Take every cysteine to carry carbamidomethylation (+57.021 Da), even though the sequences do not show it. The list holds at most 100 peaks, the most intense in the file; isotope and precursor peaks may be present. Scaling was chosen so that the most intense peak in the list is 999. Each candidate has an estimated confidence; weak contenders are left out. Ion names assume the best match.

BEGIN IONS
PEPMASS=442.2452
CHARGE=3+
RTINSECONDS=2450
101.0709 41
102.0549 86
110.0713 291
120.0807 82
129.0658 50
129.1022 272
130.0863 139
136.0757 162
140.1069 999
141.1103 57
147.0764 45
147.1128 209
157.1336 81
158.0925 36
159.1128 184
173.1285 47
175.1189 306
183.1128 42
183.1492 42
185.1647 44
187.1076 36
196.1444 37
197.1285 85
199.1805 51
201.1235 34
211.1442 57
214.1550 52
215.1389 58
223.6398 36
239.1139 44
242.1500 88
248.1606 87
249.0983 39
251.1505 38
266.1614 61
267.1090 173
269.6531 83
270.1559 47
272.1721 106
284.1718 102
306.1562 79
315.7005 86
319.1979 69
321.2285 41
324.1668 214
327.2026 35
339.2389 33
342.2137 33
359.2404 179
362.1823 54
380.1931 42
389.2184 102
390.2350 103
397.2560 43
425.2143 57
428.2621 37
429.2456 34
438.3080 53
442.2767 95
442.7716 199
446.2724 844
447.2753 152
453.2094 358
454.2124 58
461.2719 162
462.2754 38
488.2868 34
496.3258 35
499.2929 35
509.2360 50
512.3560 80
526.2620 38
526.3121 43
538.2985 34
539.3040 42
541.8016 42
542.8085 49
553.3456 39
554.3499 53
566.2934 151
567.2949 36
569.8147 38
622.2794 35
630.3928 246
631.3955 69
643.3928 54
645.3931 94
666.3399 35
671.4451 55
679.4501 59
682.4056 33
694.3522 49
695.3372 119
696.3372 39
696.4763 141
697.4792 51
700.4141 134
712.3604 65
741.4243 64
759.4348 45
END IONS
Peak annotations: 175.1189 y1+ | 359.2404 y2+ | 446.2724 y3+ | 223.6398 y3++ | 630.3928 y4+ | 315.7005 y4++ | 759.4348 y5+ | 569.8147 y8++ | 187.1076 b2+ | 324.1668 b3+ | 453.2094 b4+ | 566.2934 b5+ | 695.3372 b6+ | 158.0925 y1-NH3+ | 342.2137 y2-NH3+ | 428.2621 y3-H2O+ | 429.2456 y3-NH3+ | 741.4243 y5-H2O+ | 306.1562 b3-H2O+ | 159.1128 a2+ | 425.2143 a4+ | 538.2985 a5+ | 362.1823 internal HEL-H2O | 380.1931 internal HEL | 509.2360 internal HELE | 102.0549 imm E | 110.0713 imm H | 447.2753 y3+ M+1 | 454.2124 b4+ M+1 | 567.2949 b5+ M+1 | 631.3955 y4+ M+1 | 696.3372 b6+ M+1
Peptide: SVHELEK[+56.0262]SK[+56.0262]R
Certainty: 0.90
Mods: propionylation on K7 and propionylation on K9
Chemical formula: C57H97N17O19
Calculated monoisotopic mass: 1323.7147 Da
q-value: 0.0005
Order not fixed by the main ion series: S1-V2

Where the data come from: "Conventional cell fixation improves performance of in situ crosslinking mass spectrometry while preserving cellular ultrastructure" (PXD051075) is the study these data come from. Species in the dataset: Escherichia coli and Homo sapiens. Experimental condition: strain: A549; material: cells; treatment: 4% formaldehyde fixation; dose: 1 mM labeling reagent; time: 30 min labeling; medium: Ham's F-12K with 10% FBS. Proteolytic enzyme: trypsin. Acquisition details: instrument Orbitrap Eclipse, fragmentation HCD.